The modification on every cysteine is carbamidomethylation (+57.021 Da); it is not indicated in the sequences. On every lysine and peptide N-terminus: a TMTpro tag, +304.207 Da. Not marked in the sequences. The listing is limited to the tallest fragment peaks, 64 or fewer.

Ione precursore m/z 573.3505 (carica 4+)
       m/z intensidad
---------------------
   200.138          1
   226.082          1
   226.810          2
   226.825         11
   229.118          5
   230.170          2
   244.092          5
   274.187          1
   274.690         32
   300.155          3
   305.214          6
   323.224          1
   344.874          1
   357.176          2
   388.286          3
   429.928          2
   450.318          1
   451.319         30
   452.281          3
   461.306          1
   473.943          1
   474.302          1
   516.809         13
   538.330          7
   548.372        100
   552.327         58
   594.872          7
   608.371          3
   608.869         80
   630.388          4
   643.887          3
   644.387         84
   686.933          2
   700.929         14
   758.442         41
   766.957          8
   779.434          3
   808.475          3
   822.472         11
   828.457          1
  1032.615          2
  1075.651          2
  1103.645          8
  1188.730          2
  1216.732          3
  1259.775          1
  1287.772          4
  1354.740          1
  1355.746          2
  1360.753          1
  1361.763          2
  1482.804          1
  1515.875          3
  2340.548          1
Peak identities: y1+ +K = 451.319, y2+ +P = 548.372, y2++ = 274.690, b7+ = 1032.615, b7++ = 516.809, b8+ +A = 1103.645, b8++ = 552.327, b9+ +L = 1216.732, b9++ = 608.869, b10+ +A = 1287.772, b10++ = 644.387, b11++ +L = 700.929, b12+ +D = 1515.875, b12++ = 758.442, b13++ +Q = 822.472, a8+ = 1075.651, a9+ = 1188.730, a10+ = 1259.775, internal LD = 229.118, internal DQ = 244.092, internal ALD = 300.155, internal LDQ = 357.176, cleaved tag = 305.214
Proposed peptide: RIVSNTGALALDQVPK [confident, 99%]
Error: +2.8 ppm; Explained intensity: 86%; Cleavages seen: 9 of 15; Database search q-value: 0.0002; Protein match: Dihydrolipoyl dehydrogenase (lpdA, Q6MJP0); Protein's organism: Bdellovibrio bacteriovorus; Neutral mass: 2289.373 Da

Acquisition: The sample was prepared from Bdellovibrio bacteriovorus HD100. Conditions of this sample: strain: HD100 and K-12 MG1655; material: cell pellet; genotype: wild type; medium: Ca/HEPES buffer. Protein digestion was performed with trypsin. Spectra from Orbitrap Fusion Lumos.